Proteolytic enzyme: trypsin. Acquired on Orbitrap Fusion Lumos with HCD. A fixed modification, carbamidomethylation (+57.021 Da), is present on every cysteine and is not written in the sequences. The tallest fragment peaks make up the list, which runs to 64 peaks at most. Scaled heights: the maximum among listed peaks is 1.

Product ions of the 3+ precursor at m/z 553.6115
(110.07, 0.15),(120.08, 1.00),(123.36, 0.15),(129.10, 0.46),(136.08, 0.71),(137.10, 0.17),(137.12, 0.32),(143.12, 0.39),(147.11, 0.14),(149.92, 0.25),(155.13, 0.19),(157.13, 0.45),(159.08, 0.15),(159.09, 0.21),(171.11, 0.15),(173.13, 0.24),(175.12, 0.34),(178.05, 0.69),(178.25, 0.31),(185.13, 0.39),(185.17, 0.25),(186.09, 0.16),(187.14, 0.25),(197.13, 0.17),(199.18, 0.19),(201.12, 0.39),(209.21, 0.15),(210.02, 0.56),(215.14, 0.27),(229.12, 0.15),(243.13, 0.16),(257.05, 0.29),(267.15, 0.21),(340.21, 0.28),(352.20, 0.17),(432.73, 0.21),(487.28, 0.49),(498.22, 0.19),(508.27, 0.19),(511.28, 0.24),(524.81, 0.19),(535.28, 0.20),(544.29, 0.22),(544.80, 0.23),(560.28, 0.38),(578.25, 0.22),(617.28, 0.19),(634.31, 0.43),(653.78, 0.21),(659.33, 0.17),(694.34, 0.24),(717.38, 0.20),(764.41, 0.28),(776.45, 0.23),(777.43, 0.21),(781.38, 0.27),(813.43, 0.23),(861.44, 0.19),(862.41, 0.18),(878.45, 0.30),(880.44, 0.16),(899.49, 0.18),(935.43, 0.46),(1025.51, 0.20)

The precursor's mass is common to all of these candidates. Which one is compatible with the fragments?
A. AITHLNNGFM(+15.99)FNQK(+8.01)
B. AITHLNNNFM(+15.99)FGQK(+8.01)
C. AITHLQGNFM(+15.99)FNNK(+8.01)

B, which is AITHLNNNFM(+15.99)FGQK(+8.01).

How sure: secure
What each peak is: Imm-H at 110.07, Imm-F at 120.08, y1-18 at 137.12, y1 at 155.13, a2 at 157.13, b2 at 185.13, y3 at 340.21, int. ITH at 352.20, y4 at 487.28, y5-17 at 617.28, y5 at 634.31, y6-64 at 717.38, b7 at 764.41, y6 at 781.38, b8 at 878.45, b9 at 1025.51